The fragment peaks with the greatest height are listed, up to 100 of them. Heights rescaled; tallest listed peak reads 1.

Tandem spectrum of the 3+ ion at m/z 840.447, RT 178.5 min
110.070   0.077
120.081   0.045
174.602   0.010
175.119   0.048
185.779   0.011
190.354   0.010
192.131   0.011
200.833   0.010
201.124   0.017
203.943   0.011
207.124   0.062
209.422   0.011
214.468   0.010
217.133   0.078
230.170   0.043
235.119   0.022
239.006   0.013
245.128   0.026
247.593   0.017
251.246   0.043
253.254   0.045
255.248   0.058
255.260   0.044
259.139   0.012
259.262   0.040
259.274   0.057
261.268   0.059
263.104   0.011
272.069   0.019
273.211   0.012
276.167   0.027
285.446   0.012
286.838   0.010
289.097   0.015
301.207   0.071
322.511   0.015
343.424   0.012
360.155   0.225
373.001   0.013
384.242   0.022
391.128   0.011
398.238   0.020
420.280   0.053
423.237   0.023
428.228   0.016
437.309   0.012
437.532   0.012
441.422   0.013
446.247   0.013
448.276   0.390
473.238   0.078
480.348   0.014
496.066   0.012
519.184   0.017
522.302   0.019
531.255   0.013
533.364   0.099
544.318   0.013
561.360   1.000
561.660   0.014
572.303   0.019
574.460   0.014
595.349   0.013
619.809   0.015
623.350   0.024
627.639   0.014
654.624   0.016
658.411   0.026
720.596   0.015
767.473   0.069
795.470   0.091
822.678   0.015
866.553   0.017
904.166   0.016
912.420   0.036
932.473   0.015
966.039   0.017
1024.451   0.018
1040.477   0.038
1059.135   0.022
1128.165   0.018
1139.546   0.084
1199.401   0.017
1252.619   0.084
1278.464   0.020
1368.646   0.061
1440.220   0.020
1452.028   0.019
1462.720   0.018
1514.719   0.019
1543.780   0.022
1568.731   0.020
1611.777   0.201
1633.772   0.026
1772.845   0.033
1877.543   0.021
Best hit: [+229.1629]-AFIPHIPFDLVQC[+57.0215]ETVFTR
Est. probability: 0.99
Mods: a TMT 6/10/11-plex tag on the N-terminus and carbamidomethylation on C13; Calculated mass: 2518.3245 Da; Matched intensity: 73%; Cleavages seen: 16 of 18; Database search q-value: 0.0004; Neutral mass: 2518.319 Da
Annotation:
| m/z | ion |
|---|---|
| 561.360 | b3 |
| 448.276 | b2 |
| 360.155 | internal PFD |
| 1611.777 | y13 |
| 533.364 | a3 |
| 795.470 | b5 |
| 1139.546 | y9 |
| 1252.619 | y10 |
| 217.133 | internal PF-CO |
| 473.238 | internal IPFD |
| 110.070 | H immonium |
| 301.207 | b1 |
| 767.473 | a5 |
| 207.124 | internal PH-CO |
| 420.280 | a2 |
| 175.119 | y1 |
| 120.081 | F immonium |
| 230.170 | whole tag |
| 1040.477 | y8 |
| 912.420 | y7 |
| 276.167 | y2 |
| 658.411 | b4 |
| 245.128 | internal PF |
| 623.350 | y5 |
| 423.237 | y3 |
| 235.119 | internal PH |
| 398.238 | b5²⁺ |
| 1514.719 | y12 |
| 572.303 | internal PFDLV |
| 522.302 | y4 |
| 201.124 | internal TV |
| 519.184 | internal QC[+57.0215]ET |
| 289.097 | internal QC[+57.0215] |
| 273.211 | a1 |
| 259.139 | y2-NH3 |
| 263.104 | internal FD |
| 391.128 | internal C[+57.0215]ET |

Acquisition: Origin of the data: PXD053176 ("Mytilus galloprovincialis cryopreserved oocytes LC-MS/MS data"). The material is from Mytilus galloprovincialis. Experimental condition: material: oocytes; multiplexed conditions: seawater control, DMSO 1.5 M, ethylene glycol 1.5 M, each cryoprotectant with flash freezing or monitored slow freezing; fraction: 8. The digesting enzyme was trypsin. For these measurements the instrument was LTQ Orbitrap Elite.